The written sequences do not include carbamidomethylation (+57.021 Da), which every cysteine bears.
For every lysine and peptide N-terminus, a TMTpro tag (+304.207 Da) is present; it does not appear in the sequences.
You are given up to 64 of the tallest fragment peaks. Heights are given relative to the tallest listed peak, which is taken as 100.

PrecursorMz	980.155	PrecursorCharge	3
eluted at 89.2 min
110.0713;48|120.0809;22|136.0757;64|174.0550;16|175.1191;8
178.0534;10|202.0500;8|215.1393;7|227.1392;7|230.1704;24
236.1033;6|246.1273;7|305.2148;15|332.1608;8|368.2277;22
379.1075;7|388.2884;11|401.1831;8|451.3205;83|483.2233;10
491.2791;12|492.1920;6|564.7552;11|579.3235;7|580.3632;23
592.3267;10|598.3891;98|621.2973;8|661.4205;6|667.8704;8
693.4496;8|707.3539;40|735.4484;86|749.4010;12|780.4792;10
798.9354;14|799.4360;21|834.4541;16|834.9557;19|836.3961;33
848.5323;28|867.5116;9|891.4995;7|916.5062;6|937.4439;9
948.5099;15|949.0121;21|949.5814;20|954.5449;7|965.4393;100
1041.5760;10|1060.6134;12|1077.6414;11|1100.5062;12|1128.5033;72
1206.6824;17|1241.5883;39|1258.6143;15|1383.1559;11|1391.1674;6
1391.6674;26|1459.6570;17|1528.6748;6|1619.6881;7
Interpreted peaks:
- y1 +K, 451.3205
- y2 +F, 598.3891
- y3 +H, 735.4484
- y3²⁺, 368.2277
- y4 +L, 848.5323
- y5 +T, 949.5814
- y6 +Q, 1077.6414
- y7 +E, 1206.6824
- b2 +GE, 491.2791
- b3 +T, 592.3267
- b4 +D, 707.3539
- b5 +E, 836.3961
- b6 +E, 965.4393
- b7 +Y, 1128.5033
- b8 +L, 1241.5883
- b9 +W[+31.9898], 1459.6570
- b10 +C, 1619.6881
- y6-NH3, 1060.6134
- a6, 937.4439
- a7, 1100.5062
- internal TL, 215.1393
- internal LW[+31.9898], 332.1608
- internal W[+31.9898]C, 379.1075
- internal LW[+31.9898]C, 492.1920
- imm. H, 110.0713
- imm. F, 120.0809
- imm. Y, 136.0757
- whole tag, 305.2148
ID: GETDEEYLW[+31.9898]CIEQTLHFK
Match confidence: high
Elemental formula: C119[13C]14H198N26[15N]4O42S
Share of listed intensity explained: 68%
Bond coverage: 16 of 17
Precursor neutral mass: 2937.443 Da
Stretches of unproven order: G1-E2

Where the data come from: Species listed for the study: Acyrthosiphon pisum and Mus musculus. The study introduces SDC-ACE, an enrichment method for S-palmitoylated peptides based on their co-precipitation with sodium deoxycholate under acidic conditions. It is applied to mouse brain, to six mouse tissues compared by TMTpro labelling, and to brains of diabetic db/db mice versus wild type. Sample details: material: tissue membrane protein fraction (pooled TMT mix of six tissues); tmt channels: kidney, heart, brain, liver, brown adipose tissue, white adipose tissue (2 replicates each), tissue mixture; extract: SDC-ACE enriched de-palmitoylated peptides; method: TMTpro labelling, high pH RP fractionation, Orbitrap Exploris 480, HCD; fraction: high pH fraction 04. The sample was digested using trypsin. The method of fragmentation was HCD.